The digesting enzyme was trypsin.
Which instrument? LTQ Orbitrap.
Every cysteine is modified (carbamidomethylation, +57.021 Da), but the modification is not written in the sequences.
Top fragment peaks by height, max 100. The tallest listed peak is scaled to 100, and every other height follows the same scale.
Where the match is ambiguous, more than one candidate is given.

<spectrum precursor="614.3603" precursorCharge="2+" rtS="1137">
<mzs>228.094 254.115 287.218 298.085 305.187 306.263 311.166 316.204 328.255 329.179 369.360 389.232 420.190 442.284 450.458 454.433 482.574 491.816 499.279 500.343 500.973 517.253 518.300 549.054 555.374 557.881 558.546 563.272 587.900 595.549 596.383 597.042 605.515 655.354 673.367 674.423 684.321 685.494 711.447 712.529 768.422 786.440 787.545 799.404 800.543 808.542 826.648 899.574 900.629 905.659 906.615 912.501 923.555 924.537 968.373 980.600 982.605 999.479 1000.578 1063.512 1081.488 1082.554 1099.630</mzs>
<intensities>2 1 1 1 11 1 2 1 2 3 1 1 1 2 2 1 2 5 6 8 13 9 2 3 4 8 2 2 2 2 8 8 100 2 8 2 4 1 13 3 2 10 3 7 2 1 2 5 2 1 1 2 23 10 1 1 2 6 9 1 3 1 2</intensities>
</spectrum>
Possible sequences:
1) INTLIRPN(+0.98)GTK	98%
PTMs: deamidation on N8
Error: +6.3 ppm
Intensity explained: 27%
Backbone bonds with an ion: 6 of 10
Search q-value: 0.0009
Order not shown by the fragments: I1-N2, P7-N8, G9-K11
Peak labels: b8 923.555, b6 711.447, y3 305.187, y7 786.440, y5 517.253, y9 1000.578, y6 673.367, b3 329.179, y7-H2O 768.422, y6-H2O 655.354, b3-H2O 311.166, y9-H2O 982.605